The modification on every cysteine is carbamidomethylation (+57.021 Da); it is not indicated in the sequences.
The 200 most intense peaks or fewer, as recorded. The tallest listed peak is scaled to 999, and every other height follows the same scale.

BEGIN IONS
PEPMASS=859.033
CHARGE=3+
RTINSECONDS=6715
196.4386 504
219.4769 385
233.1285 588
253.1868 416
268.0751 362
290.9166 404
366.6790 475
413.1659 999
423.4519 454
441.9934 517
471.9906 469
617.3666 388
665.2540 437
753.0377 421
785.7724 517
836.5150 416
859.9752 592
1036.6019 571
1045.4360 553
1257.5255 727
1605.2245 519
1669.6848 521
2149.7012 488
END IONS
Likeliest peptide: GEPYMSIQPAEDPDDYDDGFSVK [tentative]
Measured neutral mass: 2574.077 Da
Explained peaks: y9 at 1045.4360; y11 +PD at 1257.5255; y15 at 1669.6848; b6 at 665.2540; internal PAED at 413.1659

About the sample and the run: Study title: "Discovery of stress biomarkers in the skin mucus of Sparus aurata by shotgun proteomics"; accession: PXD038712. The biological material was derived from Sparus aurata. Conditions of this sample: material: skin mucus; treatment: hypoxia. The proteins underwent trypsin digestion. Run on Q Exactive.